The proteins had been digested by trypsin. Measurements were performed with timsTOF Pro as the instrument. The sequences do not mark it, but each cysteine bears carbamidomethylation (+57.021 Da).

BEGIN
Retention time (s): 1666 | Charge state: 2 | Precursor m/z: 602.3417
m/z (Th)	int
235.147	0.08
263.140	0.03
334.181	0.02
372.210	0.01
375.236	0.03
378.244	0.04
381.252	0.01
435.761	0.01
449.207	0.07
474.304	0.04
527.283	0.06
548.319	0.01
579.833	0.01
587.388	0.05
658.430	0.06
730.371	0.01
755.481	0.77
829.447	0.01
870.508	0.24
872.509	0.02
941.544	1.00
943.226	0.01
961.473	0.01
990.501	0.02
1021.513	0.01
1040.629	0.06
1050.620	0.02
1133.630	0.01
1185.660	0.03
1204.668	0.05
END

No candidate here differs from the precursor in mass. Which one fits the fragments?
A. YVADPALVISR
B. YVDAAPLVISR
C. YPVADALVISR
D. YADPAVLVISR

Answer: A

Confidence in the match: 0.99
Matched peaks: 235.147 = a2, 263.140 = b2, 334.181 = b3, 375.236 = y3, 378.244 = y7²⁺, 381.252 = int PALV, 435.761 = y8²⁺, 449.207 = b4, 474.304 = y4, 587.388 = y5, 658.430 = y6, 730.371 = b7, 755.481 = y7, 829.447 = b8, 870.508 = y8, 941.544 = y9, 1040.629 = y10